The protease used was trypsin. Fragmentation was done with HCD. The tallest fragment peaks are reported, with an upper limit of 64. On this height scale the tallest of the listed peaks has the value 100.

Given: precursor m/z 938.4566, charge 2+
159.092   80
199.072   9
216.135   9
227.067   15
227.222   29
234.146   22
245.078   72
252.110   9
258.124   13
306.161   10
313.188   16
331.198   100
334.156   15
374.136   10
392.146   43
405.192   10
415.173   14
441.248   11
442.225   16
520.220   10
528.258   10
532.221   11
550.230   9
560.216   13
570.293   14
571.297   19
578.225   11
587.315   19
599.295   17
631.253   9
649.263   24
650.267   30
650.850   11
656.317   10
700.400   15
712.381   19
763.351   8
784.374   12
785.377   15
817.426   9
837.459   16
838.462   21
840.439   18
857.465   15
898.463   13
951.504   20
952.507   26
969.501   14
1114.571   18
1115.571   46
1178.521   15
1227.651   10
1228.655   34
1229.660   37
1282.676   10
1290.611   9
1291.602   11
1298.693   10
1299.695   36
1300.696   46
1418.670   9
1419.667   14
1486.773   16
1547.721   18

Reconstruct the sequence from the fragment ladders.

The precursor m/z of 938.4566 at charge 2+ translates to a neutral mass of 1874.899 Da.

y ions, from the C-terminus, starting at water plus a proton (19.018):
y2 234.146: +215.128 = a mass that would fit K + S
y3 331.198: +97.052 = P
y5 587.315: +256.117 = possibly Q + Q
y6 700.400: +113.085 = L/I
y7 837.459: +137.059 = H
y8 951.504: +114.045 = N
y9 1114.571: +163.067 = Y
y10 1227.651: +113.080 = L/I
y11 1298.693: +71.042 = A
From the last y ion to the intact peptide (MH+): 577.21 = a gap (residues unknown)

The b series is read from the N-terminus and starts from a proton (1.007):
b2 245.078: +244.071 = a mass that would fit D + E, or M(+15.99) + P
b3 392.146: +147.068 = F
b4 578.225: +186.079 = W
b5 649.263: +71.038 = A

From these steps alone: {244.071}FWALYNHL{256.117}P{215.128}. Read L as L or I.

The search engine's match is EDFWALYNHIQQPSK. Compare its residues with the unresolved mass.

Gap 244.071 -> ED (244.070)
Gap 256.117 -> QQ (256.117)
Gap 215.128 -> SK (215.127)
Calculated mass 1874.895 Da; observed 1874.899 Da.

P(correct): 0.99
Fragment annotation: [(159.09, "immonium W"), (216.14, "y2-H2O"), (227.07, "b2-H2O"), (234.15, "y2"), (245.08, "b2"), (252.11, "int. NH"), (258.12, "int. WA"), (306.16, "int. FW-CO"), (313.19, "y3-H2O"), (331.20, "y3"), (334.16, "int. FW"), (374.14, "b3-H2O"), (392.15, "b3"), (405.19, "int. FWA"), (415.17, "int. YNH"), (441.25, "y4-H2O"), (520.22, "int. DFWA"), (528.26, "int. LYNH"), (550.23, "a4"), (560.22, "b4-H2O"), (570.29, "y5-NH3"), (578.23, "b4"), (587.32, "y5"), (631.25, "b5-H2O"), (649.26, "b5"), (700.40, "y6"), (837.46, "y7"), (951.50, "y8"), (1114.57, "y9"), (1227.65, "y10"), (1298.69, "y11")]